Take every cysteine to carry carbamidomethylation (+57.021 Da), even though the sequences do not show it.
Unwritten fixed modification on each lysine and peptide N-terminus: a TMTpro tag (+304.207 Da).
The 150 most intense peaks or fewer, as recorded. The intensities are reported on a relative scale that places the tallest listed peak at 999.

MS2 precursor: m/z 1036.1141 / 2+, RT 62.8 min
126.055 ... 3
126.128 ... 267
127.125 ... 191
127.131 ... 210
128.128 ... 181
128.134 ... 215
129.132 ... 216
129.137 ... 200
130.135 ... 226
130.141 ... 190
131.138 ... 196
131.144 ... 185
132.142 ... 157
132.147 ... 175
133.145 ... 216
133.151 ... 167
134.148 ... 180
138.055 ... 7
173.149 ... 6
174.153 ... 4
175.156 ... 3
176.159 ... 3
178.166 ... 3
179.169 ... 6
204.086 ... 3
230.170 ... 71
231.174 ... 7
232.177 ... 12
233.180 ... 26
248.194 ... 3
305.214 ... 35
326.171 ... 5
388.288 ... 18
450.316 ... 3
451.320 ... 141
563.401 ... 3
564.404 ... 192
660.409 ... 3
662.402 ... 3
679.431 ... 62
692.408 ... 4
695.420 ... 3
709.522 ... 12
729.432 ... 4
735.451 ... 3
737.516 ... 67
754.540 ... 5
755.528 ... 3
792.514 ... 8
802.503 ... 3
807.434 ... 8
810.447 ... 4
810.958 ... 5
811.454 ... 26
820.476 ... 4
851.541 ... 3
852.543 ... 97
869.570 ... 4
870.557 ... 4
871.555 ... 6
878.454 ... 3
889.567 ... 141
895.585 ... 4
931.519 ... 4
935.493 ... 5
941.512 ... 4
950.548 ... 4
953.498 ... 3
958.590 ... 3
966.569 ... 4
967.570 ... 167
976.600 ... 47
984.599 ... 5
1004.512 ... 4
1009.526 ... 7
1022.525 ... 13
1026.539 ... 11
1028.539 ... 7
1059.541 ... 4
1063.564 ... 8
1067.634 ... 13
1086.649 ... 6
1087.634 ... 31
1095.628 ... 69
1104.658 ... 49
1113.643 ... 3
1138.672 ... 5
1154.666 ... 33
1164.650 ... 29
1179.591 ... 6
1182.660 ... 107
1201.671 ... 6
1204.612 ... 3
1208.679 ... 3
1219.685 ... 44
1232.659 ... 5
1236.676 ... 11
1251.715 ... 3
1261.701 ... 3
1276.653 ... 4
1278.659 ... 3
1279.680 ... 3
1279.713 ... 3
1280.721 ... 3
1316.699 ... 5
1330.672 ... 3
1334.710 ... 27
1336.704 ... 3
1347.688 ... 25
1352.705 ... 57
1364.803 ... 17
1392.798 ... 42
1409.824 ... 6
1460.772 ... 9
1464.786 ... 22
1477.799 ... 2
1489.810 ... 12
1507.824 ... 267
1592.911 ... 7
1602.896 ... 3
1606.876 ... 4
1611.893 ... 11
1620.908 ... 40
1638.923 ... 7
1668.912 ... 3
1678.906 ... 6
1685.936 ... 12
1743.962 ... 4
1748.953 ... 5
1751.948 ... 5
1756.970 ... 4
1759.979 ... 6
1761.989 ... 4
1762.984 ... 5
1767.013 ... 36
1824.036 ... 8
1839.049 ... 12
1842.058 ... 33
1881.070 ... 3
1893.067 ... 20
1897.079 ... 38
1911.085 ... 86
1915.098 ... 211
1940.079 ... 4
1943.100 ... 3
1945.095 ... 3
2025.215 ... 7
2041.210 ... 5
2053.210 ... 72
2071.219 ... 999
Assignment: KDDQSPLDIK [high]
Modifications: only the fixed ones
Chemical formula: C73[13C]21H158N16[15N]6O28
Precursor error: -0.3 ppm
Matched intensity: 84%
Backbone bonds with an ion: 9 of 9
From protein: Microtubule-associated protein 2 (Map2, P15146)
Species: Rattus norvegicus
Stretches of unproven order: none
Fragment ions:
m/z 2071.219: p+
m/z 126.128: tag reporter
m/z 1507.824: b8+
m/z 130.135: tag reporter
m/z 133.145: tag reporter
m/z 129.132: tag reporter
m/z 128.134: tag reporter
m/z 127.131: tag reporter
m/z 129.137: tag reporter
m/z 131.138: tag reporter
m/z 564.404: y2+
m/z 127.125: tag reporter
m/z 130.141: tag reporter
m/z 131.144: tag reporter
m/z 128.128: tag reporter
m/z 134.148: tag reporter
m/z 132.147: tag reporter
m/z 133.151: tag reporter
m/z 967.570: b3+
m/z 132.142: tag reporter
m/z 451.320: y1+
m/z 889.567: y5+
m/z 1182.660: b5+
m/z 852.543: b2+
m/z 1095.628: b4+
m/z 737.516: b1+
m/z 679.431: y3+
m/z 1104.658: y7+
m/z 976.600: y6+
m/z 1219.685: y8+
m/z 1392.798: b7+
m/z 1620.908: b9+
m/z 305.214: cleaved tag
m/z 1154.666: a5+
m/z 1087.634: y7-NH3+
m/z 1164.650: b5-H2O+
m/z 1334.710: y9+
m/z 1364.803: a7+
m/z 1067.634: a4+
m/z 709.522: a1+
m/z 1489.810: b8-H2O+
m/z 792.514: y4+
m/z 1592.911: a9+
m/z 1201.671: y8-H2O+
m/z 871.555: y5-H2O+
m/z 1086.649: y7-H2O+
m/z 326.171: internal PLD
m/z 810.958: b9++
m/z 1316.699: y9-H2O+
m/z 950.548: b3-NH3+
m/z 1602.896: b9-H2O+
m/z 958.590: y6-H2O+
m/z 662.402: y3-NH3+
m/z 1279.713: b6+
m/z 1251.715: a6+
m/z 1261.701: b6-H2O+
m/z 1280.721: b6+ M+1

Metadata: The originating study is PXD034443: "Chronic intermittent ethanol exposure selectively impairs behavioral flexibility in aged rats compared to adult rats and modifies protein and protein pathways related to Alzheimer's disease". Species sampled: Rattus norvegicus. Sample conditions: material: hippocampus; time: young adult (8 weeks old at start); tmt mix: ethanol gavage and water gavage rats; fraction: 3. Digest: trypsin. Tandem mass spectra were obtained on Q Exactive HF.